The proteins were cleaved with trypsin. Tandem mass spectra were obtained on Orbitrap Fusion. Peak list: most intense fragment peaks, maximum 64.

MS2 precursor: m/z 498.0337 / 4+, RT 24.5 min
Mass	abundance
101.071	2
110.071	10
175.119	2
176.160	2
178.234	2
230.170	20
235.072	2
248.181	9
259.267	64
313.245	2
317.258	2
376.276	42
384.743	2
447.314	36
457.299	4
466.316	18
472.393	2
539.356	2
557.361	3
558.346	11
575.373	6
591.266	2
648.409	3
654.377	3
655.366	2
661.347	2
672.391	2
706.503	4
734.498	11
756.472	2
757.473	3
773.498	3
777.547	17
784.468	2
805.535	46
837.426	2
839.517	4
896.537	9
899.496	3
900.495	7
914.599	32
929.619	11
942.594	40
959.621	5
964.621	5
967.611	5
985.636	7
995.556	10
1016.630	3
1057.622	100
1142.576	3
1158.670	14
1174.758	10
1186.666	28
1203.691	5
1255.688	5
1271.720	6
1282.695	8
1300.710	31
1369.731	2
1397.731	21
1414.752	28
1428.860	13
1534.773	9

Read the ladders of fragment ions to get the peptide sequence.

At charge 4+, a precursor m/z of 498.0337 gives a neutral mass of 1988.106 Da.

From the C-terminus, the y series, with water plus one proton (19.018) as its origin:
y1 376.276: +357.258 = K(+229.16)
y2 447.314: +71.038 = A
y3 575.373: +128.059 = Q
Spacing between the final y ion and MH+: 1413.74 = a stretch that the mass alone does not identify

The b-ion series, read from the N-terminus, with a start of 1.007 (one proton):
b2 734.498: +733.491 = possibly F + K(+229.16), after taking off the terminal +229.16 (order not shown)
b3 805.535: +71.037 = A
b4 942.594: +137.059 = H
b5 1057.622: +115.028 = D
b6 1186.666: +129.044 = E
b7 1300.710: +114.044 = N
b8 1414.752: +114.042 = N
Beyond the last b ion, up to the whole peptide (MH+, less water): 556.35 = a stretch that the mass alone does not identify

So far the sequence reads <gap 733.491>AHDENNQAK(tmt), with masses in place of the unread parts.

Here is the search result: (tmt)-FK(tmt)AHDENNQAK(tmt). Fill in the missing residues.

The gap of 733.491 is (tmt)-FK(tmt), calculated 733.489.
Calculated mass 1988.105 Da; observed 1988.106 Da.

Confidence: confident, 99%
Assigned peaks:
mz,ion
1057.622,b5
805.535,b3
376.276,y1
942.594,b4
447.314,y2
914.599,a4
1300.710,b7
1414.752,b8
1186.666,b6
1397.731,b8-NH3
230.170,intact tag
777.547,a3
1158.670,a6
734.498,b2
558.346,y3-NH3
110.071,imm(H)
1282.695,b7-H2O
575.373,y3
706.503,a2
557.361,y3-H2O
101.071,imm(Q)
672.391,y4-NH3